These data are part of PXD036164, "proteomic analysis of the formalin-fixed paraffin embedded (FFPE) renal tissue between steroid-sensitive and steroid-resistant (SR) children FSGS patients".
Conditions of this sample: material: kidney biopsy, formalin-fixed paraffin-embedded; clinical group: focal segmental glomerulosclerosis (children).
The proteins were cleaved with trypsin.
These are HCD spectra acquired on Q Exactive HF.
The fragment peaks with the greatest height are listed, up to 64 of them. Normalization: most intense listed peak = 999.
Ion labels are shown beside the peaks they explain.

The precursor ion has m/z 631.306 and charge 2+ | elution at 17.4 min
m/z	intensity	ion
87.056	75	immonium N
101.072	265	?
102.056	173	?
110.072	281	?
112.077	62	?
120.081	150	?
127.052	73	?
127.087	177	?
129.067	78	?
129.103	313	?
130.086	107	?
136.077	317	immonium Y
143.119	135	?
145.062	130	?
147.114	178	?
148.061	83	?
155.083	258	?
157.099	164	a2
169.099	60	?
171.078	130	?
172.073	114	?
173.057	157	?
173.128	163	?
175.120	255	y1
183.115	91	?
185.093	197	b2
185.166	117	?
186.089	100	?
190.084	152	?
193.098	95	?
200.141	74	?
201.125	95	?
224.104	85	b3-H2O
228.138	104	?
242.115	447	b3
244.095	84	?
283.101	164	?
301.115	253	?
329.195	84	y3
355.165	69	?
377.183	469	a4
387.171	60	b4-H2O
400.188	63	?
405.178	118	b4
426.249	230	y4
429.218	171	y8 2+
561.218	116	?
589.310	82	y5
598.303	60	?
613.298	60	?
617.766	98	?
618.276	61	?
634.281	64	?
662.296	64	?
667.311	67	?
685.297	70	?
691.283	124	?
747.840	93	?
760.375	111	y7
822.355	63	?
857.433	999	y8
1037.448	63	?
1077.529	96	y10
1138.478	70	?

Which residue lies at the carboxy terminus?
Arginine (R).

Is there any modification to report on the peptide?
No modification to report.

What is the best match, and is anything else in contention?
SPGYPGNYPPGR - confident

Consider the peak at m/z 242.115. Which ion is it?
At m/z 242.115: b3, corresponding to the first 3 residues (SPG), charge 1+.

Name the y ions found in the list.
y1, y3, y4, y5, y7, y8 and y10.

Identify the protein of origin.
Cubilin (CUBN, O60494), residues 603 to 614.